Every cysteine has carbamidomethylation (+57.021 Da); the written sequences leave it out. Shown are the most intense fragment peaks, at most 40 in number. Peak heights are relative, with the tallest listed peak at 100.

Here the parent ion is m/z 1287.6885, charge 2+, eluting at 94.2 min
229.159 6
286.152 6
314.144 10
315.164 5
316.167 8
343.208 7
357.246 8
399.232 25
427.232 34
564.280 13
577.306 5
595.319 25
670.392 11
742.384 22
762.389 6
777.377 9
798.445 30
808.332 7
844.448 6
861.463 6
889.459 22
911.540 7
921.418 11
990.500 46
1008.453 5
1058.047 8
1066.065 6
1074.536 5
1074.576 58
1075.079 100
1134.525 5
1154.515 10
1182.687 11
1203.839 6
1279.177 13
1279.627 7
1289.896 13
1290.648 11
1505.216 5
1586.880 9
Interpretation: AGGAGIPAFFTPTGFGTLIQQGGAPIK (90%)
Mods: none
Precursor error: -0.7 ppm
Intensity explained: 77%
Bonds covered: 11 of 26
Precursor neutral mass: 2573.362 Da
Stretches of unproven order: A1-G5, P7-A8, P12-F15, G16-L18, Q21-A24, P25-K27
Peak labels:
mz,ion
357.25,y3
670.39,y7
798.45,y8
911.54,y9
1182.69,y12
1074.58,y21^2
314.14,b5
427.23,b6
595.32,b8
742.38,b9
889.46,b10
990.50,b11
1066.07,y21-NH3^2
577.31,b8-H2O
286.15,a5
399.23,a6
861.46,a10
1279.18,precursor-NH3^2
316.17,PAF internal
564.28,PAFFT internal
1075.08,y21^2 M+1

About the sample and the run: This one is from Adineta vaga. Experimental condition: material: whole animal soluble protein extract. Protease: trypsin. Run on timsTOF Pro.